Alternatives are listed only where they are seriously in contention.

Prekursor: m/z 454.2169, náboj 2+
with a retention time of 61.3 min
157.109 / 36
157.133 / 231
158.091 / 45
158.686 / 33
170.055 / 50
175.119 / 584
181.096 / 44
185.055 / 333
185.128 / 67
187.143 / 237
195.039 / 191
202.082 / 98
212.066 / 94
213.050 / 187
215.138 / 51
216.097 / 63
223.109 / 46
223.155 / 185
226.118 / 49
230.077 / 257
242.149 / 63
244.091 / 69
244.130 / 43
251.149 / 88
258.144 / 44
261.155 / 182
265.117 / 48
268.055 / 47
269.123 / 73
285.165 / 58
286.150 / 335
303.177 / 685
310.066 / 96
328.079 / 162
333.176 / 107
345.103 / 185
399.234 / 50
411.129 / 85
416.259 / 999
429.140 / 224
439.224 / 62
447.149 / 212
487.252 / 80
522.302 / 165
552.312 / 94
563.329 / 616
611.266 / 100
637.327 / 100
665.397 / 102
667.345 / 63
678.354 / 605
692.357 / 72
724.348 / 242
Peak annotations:
175.12  y1
303.18  y2
416.26  y3
563.33  y4
678.35  y5
230.08  b2
345.10  b3
157.11  y1-H2O
158.09  y1-NH3
285.17  y2-H2O
286.15  y2-NH3
399.23  y3-NH3
212.07  b2-H2O
213.05  b2-NH3
328.08  b3-NH3
202.08  a2
242.15  internal IQ
Peptide call: DNDFIQR
Certainty: 99%
Alternatives: none found
PTMs: none; Formula: C38H58N12O14; Monoisotopic mass: 906.4195 Da; Precursor error: -0.3 ppm; Observed mass: 906.419 Da; Stretches of unproven order: D1-N2

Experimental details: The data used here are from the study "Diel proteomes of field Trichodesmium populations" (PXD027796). Sample conditions: organism: Trichodesmium; material: colonies of mixed morphology; setting: open ocean surface, subtropical Atlantic; extract: SDS protein extract, tryptic digest. Proteins were proteolysed with trypsin. Measurements were performed with Q Exactive HF as the instrument.